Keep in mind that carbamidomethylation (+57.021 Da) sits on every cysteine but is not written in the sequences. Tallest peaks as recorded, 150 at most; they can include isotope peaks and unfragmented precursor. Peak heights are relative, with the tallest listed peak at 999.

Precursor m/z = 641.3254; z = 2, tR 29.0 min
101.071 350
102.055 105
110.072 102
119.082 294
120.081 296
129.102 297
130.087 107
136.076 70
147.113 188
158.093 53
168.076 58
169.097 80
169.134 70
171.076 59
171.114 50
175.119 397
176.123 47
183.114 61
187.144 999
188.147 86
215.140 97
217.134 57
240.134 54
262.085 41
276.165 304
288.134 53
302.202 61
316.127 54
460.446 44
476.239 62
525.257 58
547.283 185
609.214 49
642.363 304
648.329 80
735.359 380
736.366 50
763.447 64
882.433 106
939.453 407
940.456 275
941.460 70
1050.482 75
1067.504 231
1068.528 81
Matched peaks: 101.071 [imm(Q)], 102.055 [imm(E)], 120.081 [imm(F)], 158.093 [y1-NH3], 175.119 [y1], 176.123 [y1 isotope], 187.144 [a2], 188.147 [a2 isotope], 215.140 [b2], 276.165 [y2], 476.239 [y4], 525.257 [y10-H2O^2], 547.283 [b5], 648.329 [y6], 735.359 [b7], 736.366 [b7 isotope], 882.433 [y8], 939.453 [y9], 940.456 [y9 isotope], 941.460 [y9 2nd isotope], 1050.482 [y10-NH3], 1067.504 [y10]
Peptide candidates:
* TIQGFSTAAETR 0.99
PTMs: none
Formula: C54H88N16O20
Error: +0.1 ppm
Backbone bonds with an ion: 9 of 11
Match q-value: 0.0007
Source protein: Uncharacterized protein (PTTT1_LOCUS39312, A0A8J9TIT4)
Location: 142-153
Species: Phaeodactylum tricornutum
Precursor neutral mass: 1280.636 Da
Order not shown by the fragments: T1-I2, A9-E10

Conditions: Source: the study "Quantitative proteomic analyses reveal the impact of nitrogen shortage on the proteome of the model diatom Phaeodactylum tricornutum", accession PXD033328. Species sampled: Phaeodactylum tricornutum. Sample details: strain: Pt1 CCMP2561; material: cells; time: 7 days. Enzyme used for proteolysis: trypsin. Spectra were recorded on Q Exactive HF using HCD fragmentation.